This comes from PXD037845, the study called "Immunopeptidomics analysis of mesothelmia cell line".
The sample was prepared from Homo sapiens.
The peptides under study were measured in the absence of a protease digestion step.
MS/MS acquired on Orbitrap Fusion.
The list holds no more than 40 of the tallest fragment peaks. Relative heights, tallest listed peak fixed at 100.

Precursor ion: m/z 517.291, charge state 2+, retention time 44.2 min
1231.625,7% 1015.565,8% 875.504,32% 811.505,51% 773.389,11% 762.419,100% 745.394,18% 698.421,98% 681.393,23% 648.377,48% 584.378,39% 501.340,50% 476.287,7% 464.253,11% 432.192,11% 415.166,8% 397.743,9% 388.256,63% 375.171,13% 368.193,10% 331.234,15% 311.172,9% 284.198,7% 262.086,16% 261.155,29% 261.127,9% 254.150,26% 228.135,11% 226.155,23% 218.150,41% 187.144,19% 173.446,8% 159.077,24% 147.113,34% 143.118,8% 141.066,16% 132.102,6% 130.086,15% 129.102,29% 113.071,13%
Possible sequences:
1. GTLNM(ox)LGLAK (0.99)
Explained intensity: 80%
Bond coverage: 8 of 9
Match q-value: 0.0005
Source protein: UDP-glucuronic acid decarboxylase 1 (UXS1, Q8NBZ7)
Position in protein: 182-191
Species: Homo sapiens
Stretches of unproven order: G1-T2
Fragment annotation:
ion	m/z
y1	147.11
y2	218.15
y3	331.23
y4	388.26
y5	501.34
y6	648.38
y7	762.42
y8	875.50
b2	159.08
y1-H2O	129.10
y1-NH3	130.09
y6-CH4SO	584.38
y7-CH4SO	698.42
y7-NH3	745.39
y8-CH4SO	811.51
b2-H2O	141.07
b3-H2O	254.15
b4-H2O	368.19
internal LN	228.14
internal M(ox)L	261.13
internal NM(ox)	262.09
internal LGL	284.20
internal LNM(ox)	375.17
internal NM(ox)LG	432.19